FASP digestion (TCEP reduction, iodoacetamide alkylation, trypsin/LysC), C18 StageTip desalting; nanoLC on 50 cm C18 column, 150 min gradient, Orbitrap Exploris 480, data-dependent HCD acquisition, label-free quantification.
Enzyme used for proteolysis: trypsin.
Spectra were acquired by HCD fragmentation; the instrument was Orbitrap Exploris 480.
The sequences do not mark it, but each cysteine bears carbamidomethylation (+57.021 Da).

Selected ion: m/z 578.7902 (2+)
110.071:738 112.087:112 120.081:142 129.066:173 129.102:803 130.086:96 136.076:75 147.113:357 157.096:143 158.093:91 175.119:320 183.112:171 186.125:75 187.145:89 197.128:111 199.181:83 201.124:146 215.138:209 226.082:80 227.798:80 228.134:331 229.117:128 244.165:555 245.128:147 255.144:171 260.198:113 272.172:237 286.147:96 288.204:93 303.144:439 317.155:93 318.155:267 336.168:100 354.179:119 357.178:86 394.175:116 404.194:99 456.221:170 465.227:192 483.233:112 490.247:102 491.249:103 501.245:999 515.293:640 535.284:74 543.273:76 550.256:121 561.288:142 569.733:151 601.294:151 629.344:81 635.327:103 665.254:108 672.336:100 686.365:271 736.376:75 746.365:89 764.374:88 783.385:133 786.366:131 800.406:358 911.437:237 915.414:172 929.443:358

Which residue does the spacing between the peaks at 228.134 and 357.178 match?
A gap of 129.044 fits glutamate (E), residue mass 129.043.

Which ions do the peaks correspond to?
y1 +R (175.119); y4 +EM(ox)V (550.256); y6 +HL (800.406); y7 +E (929.443); y7++ (465.227); b2 +NL (228.134); b3 +E (357.178); b6 +HLE (736.376); y1-NH3 (158.093); y3-NH3 (404.194); y6-NH3 (783.385); y7-H2O (911.437); y7-H2O++ (456.221); immonium H (110.071); immonium R-NH3 (112.087)

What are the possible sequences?
NLEHLEM(ox)VR - very strong

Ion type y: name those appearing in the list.
y1, y4, y6 and y7.

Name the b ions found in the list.
b2, b3 and b6.